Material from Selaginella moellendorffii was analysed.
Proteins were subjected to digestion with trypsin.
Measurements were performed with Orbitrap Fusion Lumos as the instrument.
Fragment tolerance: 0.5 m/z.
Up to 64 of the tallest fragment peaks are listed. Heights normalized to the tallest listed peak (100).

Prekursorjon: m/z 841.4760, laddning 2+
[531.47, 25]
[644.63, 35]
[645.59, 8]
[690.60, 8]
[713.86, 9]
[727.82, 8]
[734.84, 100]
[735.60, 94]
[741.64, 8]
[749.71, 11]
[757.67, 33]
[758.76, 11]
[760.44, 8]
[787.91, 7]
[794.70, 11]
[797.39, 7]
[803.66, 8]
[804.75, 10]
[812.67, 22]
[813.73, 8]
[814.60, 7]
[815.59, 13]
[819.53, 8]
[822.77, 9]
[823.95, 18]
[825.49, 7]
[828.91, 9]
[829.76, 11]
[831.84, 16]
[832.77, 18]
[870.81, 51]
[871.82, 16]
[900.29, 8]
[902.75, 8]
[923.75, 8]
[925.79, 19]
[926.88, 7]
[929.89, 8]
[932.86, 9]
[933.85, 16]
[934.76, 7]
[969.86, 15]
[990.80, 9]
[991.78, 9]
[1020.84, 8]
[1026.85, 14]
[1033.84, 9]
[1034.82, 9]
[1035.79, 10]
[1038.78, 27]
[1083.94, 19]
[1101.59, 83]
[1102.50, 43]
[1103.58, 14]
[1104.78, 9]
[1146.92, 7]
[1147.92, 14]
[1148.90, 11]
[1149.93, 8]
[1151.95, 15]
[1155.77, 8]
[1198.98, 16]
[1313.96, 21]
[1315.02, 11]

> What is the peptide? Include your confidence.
{"IAALDDGGVLLLENLR": "99%"}

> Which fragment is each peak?
y7 (870.81); y5 (644.63); y6 (757.67); b11 (1038.78); y4 (531.47); b9 (812.67); y12 (1313.96); b10 (925.79); y10 (1083.94); p-H2O++ (832.77); y7 isotope (871.82); y11 (1198.98); y8 (969.86); b12 (1151.95); y9 (1026.85); y6 isotope (758.76); y14++ (749.71); y12 isotope (1315.02); b9-H2O (794.70); b9 isotope (813.73); y5 isotope (645.59); b11-H2O (1020.84); b10 isotope (926.88)

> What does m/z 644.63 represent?
The peak at m/z 644.63 is the ion y5, which here means the last 5 residues (LENLR), charge 1+.

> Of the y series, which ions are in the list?
y4, y5, y6, y7, y8, y9, y10, y11, y12 and y14.

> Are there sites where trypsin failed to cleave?
Missed sites: 0.